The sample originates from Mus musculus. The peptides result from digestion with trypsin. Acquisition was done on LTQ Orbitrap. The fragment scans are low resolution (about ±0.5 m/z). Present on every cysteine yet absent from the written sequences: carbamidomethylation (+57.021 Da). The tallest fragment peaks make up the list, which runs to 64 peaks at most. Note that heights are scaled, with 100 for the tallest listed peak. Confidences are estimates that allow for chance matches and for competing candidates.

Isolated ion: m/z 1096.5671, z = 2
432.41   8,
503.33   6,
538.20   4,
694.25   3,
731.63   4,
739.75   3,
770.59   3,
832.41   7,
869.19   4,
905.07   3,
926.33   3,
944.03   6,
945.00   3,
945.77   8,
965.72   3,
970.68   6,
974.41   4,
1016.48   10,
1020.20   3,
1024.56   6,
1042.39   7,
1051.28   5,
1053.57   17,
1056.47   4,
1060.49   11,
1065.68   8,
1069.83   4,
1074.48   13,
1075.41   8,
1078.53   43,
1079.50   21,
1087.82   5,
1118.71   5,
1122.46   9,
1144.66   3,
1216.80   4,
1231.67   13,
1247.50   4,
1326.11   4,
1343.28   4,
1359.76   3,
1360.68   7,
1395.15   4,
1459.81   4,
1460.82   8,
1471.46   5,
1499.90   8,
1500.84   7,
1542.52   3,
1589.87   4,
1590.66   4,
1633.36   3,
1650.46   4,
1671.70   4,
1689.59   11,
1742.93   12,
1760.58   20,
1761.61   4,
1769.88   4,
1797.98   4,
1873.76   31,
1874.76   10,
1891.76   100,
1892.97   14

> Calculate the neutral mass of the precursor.
(m/z − 1.00728) × 2 = 2191.120 Da.

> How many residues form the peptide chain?
Its length is 20 residues.

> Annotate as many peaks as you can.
{"y4": 432.41, "y5 +A": 503.33, "y8 +TEV": 832.41, "y10 +AL": 1016.48, "y11 +Q": 1144.66, "y12 +S": 1231.67, "y13 +Q": 1359.76, "y14 +T": 1460.82, "y15 +E": 1589.87, "b11": 1247.50, "b12 +L": 1360.68, "b15 +TEV": 1689.59, "b17 +AM": 1891.76, "b15-H2O": 1671.70, "b16-H2O": 1742.93, "b17-H2O": 1873.76, "b17-H2O 13C": 1874.76}

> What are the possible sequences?
LQTFLETQSQALTEVAMPGK (confidence 99%)

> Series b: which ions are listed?
b11, b12, b15 and b17.

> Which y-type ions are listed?
y4, y5, y8, y10, y11, y12, y13, y14 and y15.

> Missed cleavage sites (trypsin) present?
Zero.

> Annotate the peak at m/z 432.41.
Assignment for m/z 432.41: y4, i.e. the last 4 residues (MPGK), charge 1+.